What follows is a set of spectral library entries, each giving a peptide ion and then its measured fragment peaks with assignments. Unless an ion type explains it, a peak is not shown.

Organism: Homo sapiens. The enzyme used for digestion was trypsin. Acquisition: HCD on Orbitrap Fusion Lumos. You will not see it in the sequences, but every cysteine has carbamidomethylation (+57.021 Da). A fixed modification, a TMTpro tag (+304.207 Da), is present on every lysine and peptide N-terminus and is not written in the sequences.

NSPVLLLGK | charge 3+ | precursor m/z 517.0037
199.1801[84] int LL-CO;
227.1751[31] int LL;
305.2142[32] tag ion;
311.2167[16] y3^2+;
419.2576[53] b1;
451.3202[130] y1;
488.2791[104] b2-H2O;
506.2896[287] b2;
508.3416[999] y2;
621.4255[371] y3;
674.4158[106] a4;
702.4106[897] b4;
734.5092[71] y4;
787.4991[61] a5;
815.4946[584] b5;
847.5934[17] y5;
900.5835[19] a6;
928.5786[113] b6
Certainty: 99%